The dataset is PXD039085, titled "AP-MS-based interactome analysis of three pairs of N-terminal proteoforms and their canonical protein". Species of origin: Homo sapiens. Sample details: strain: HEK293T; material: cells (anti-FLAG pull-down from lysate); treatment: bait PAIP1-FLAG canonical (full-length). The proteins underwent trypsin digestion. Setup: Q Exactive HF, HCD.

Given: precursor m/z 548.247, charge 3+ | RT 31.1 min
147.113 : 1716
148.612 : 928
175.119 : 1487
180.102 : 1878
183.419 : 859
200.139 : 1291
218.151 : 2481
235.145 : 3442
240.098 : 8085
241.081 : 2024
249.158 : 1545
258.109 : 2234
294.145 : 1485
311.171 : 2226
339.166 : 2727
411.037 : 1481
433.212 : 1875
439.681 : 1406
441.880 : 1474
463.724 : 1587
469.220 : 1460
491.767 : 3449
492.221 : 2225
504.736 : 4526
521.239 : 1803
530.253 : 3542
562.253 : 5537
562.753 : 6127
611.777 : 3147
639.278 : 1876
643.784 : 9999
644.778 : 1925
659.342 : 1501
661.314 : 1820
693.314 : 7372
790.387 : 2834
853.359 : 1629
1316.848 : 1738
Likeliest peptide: EQVYDAM(ox)GEKEEAK (confidence 99%)
PTMs: oxidation on M7 | Matched intensity: 58% | Backbone bonds with an ion: 7 of 13 | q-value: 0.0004 | Organism: Homo sapiens | Measured neutral mass: 1641.719 Da
Peak identities:
147.113 : 1716 y1
148.612 : 928 none
175.119 : 1487 none
180.102 : 1878 none
183.419 : 859 none
200.139 : 1291 y2-H2O
218.151 : 2481 y2
235.145 : 3442 none
240.098 : 8085 b2-H2O
241.081 : 2024 b2-NH3
249.158 : 1545 none
258.109 : 2234 b2
294.145 : 1485 none
311.171 : 2226 none
339.166 : 2727 b3-H2O
411.037 : 1481 none
433.212 : 1875 none
439.681 : 1406 none
441.880 : 1474 none
463.724 : 1587 none
469.220 : 1460 y8++
491.767 : 3449 none
492.221 : 2225 none
504.736 : 4526 y9++
521.239 : 1803 none
530.253 : 3542 y10-CH4SO++
562.253 : 5537 y10++
562.753 : 6127 y10++ iso1
611.777 : 3147 none
639.278 : 1876 none
643.784 : 9999 y11++
644.778 : 1925 none
659.342 : 1501 none
661.314 : 1820 y12-CH4SO++
693.314 : 7372 y12++
790.387 : 2834 none
853.359 : 1629 none
1316.848 : 1738 none